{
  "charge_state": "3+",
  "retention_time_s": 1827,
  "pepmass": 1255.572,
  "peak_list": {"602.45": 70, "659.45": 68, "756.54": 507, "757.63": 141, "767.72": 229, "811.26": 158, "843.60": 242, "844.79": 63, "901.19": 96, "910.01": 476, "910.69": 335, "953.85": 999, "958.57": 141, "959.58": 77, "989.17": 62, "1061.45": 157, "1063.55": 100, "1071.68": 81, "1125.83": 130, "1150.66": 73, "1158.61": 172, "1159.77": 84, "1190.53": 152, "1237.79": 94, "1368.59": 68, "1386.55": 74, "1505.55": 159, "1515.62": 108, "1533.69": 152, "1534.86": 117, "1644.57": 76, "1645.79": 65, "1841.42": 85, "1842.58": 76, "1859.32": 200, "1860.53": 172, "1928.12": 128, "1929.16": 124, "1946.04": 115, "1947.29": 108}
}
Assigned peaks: y(3) 602.45 | y(4) 659.45 | y(5) 756.54 | y(5) 13C 757.63 | y(12)(2+) 767.72 | y(13)(2+) or a(5) 811.26 | y(6) 843.60 | y(6) 13C 844.79 | y(15)-18(2+) 901.19 | y(15)(2+) 910.01 | y(16)(2+) 953.85 | y(7) 958.57 | y(17)(2+) 989.17 | y(19)(2+) 1061.45 | y(8) 1071.68 | y(20)(2+) 1125.83 | y(9) 1158.61 | y(9) 13C 1159.77 | y(21)(2+) 1190.53 | y(22)-18(2+) 1237.79 | b(10)-18 1368.59 | b(10) 1386.55 | b(26)(2+) 1505.55 | b(11) 1515.62 | y(12) 1533.69 | y(12) 13C 1534.86 | b(12) 1644.57 | b(17)-98 1946.04
Top candidate: [+229.1629]-ALS[+79.9663]EEM[+15.9949]ADTLEEGSASPTSPDYSLDSPGPEK[+229.1629] [probable] or [+229.1629]-ALSEEM[+15.9949]ADT[+79.9663]LEEGSASPTSPDYSLDSPGPEK[+229.1629] [unlikely]
The fragments leave the site open.
Formula: C150[13C]8H249N34[15N]2O65PS
Calculated monoisotopic mass: 3763.6953 Da
Cleavages seen: 14 of 30
Protein: SAM and SH3 domain-containing protein 3 (SASH3, O75995)
Order not shown by the fragments: A1-L10, G13-S14, P17-S19, P20-Y22, P29-K31

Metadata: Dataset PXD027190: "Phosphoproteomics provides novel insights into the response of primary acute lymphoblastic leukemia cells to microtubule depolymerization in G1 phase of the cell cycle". The analysed material came from Homo sapiens. The study asks which protein expression and phosphorylation changes follow microtubule depolymerization by vincristine in G1-phase primary acute lymphoblastic leukemia cells. Elutriated G1 cells were treated with vehicle or vincristine for 12 h, with or without palbociclib pretreatment to block death induction, in biological triplicate and measured by TMT-multiplexed phosphoproteomics and total proteomics. The proteins were cleaved with trypsin. Data acquired on Orbitrap Fusion Lumos. Low-resolution MS/MS; allow 0.5 m/z on fragment masses.